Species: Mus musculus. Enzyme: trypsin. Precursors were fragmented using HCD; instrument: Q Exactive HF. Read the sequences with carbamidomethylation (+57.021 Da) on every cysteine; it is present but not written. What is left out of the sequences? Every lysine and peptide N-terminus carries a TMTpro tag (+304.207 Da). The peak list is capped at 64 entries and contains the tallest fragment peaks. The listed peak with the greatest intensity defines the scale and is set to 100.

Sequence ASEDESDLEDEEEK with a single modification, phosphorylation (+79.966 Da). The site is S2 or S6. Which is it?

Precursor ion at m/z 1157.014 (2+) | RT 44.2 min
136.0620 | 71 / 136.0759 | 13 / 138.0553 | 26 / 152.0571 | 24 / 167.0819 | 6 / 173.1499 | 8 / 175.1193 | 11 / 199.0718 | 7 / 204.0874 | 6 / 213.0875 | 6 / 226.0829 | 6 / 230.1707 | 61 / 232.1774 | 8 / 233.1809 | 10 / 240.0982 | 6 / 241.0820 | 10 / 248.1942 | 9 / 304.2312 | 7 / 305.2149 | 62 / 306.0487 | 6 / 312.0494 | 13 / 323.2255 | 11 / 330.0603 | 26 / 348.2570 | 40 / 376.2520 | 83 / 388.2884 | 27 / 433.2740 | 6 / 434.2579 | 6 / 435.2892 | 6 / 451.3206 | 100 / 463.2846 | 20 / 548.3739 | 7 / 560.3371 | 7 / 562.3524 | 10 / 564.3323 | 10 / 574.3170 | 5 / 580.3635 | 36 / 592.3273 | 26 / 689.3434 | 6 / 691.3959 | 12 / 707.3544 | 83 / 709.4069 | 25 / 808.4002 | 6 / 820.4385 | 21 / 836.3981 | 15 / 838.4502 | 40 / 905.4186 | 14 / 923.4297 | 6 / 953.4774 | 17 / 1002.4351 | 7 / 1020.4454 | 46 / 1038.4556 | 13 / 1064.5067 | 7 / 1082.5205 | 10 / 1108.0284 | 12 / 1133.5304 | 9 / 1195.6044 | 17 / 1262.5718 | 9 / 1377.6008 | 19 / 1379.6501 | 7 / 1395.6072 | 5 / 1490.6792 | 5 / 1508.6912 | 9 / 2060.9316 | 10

The signal assigned to b2 at 463.2846, b3 at 592.3273 and b4 at 707.3544 is compatible with S6 and not with S2. S6 is the site: ASEDES[Phospho]DLEDEEEK.

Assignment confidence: secure, 99%
Matched peaks:
451.32 → y1
707.35 → b4
376.25 → b1
305.21 → cleaved tag
1020.45 → b7-H3PO4
348.26 → a1
838.45 → y4
580.36 → y2
592.33 → b3
709.41 → y3
820.44 → y4-H2O
463.28 → b2
1377.60 → b10-H3PO4
953.48 → y5
1195.60 → y7
836.40 → b5
905.42 → b6-H3PO4
691.40 → y3-H2O
1108.03 → precursor-H3PO4²⁺
564.33 → a3
1082.52 → y6
562.35 → y2-H2O
1262.57 → b9-H3PO4
1508.69 → y10-H3PO4
1133.53 → b8-H3PO4
1379.65 → y9-H3PO4
1064.51 → y6-H2O
435.29 → a2
808.40 → a5
689.34 → b4-H2O
574.32 → b3-H2O